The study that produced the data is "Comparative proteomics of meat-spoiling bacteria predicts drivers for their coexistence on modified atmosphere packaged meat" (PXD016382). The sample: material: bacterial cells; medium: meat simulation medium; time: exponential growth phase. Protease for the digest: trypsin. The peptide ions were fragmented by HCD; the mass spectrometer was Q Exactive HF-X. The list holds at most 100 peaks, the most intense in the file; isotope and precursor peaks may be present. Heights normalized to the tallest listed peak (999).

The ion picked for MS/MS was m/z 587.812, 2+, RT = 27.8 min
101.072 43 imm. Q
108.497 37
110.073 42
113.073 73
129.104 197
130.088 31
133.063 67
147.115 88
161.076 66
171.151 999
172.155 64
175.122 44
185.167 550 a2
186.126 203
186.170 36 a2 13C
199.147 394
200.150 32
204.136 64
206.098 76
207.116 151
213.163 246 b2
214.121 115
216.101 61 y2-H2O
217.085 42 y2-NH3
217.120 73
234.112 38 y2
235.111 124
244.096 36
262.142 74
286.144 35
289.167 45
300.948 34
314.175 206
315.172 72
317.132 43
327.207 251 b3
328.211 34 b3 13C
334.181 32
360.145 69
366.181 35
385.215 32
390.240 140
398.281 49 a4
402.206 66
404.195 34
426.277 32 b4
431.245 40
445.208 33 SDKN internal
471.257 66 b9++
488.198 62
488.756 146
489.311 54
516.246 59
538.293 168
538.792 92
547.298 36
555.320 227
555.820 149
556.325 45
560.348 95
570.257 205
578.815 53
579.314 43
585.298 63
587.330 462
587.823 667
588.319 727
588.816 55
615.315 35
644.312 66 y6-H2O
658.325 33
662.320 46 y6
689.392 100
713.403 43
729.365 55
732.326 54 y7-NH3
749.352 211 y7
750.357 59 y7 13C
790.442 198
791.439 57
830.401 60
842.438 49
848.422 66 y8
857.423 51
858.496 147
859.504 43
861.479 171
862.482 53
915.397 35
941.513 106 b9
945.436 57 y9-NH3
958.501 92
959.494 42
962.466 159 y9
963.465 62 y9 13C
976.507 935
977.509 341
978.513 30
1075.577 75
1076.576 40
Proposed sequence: LVNVSDKNAQS
How sure: 99%
Formula: C48H83N15O19; Monoisotopic mass: 1173.5990 Da; Protein match: MerR family transcriptional regulator (KII88_00105, A0AB35FVK0); Location: 146-156; Organism: Leuconostoc gelidum; Neutral mass: 1173.609 Da
Looks chimeric with: VVDATEAVKDK (2+, m/z 587.82): y1 147.115, b2 199.147, y2 262.142, b3 314.175, b4 385.215, y3 390.240, y4 489.311, y5 560.348, y6 689.392, y7 790.442, y8 861.479, y9 976.507, y10 1075.577